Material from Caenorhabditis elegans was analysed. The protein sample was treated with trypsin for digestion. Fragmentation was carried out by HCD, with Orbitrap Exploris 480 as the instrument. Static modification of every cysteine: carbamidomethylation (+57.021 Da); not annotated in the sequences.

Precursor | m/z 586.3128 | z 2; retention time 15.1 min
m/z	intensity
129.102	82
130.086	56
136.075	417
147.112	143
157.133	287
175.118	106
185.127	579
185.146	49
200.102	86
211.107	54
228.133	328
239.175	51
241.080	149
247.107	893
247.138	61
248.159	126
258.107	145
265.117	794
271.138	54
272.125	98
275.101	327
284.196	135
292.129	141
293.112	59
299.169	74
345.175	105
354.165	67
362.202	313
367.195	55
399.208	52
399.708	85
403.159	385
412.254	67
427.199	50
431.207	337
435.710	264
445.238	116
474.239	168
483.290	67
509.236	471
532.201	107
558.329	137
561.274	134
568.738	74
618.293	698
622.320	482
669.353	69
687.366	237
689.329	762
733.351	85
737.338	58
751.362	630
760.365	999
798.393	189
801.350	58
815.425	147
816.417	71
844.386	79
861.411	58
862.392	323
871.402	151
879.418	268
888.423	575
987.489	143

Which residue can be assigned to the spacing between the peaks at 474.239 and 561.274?
Spacing 87.035 -> serine (S), residue mass 87.032.

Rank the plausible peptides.
- ALVQAAGSGANGR	confident

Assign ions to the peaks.
157.133 [a2] | 175.118 [y1] | 185.127 [b2] | 200.102 [int AAG] | 271.138 [int QAA] | 284.196 [b3] | 299.169 [int VQA] | 399.208 [y4-H2O] | 412.254 [b4] | 435.710 [y10-H2O^2] | 474.239 [y5] | 483.290 [b5] | 561.274 [y6] | 618.293 [y7] | 689.329 [y8] | 760.365 [y9] | 871.402 [y10-NH3] | 888.423 [y10] | 987.489 [y11]

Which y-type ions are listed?
y1, y5, y6, y7, y8, y9, y10 and y11.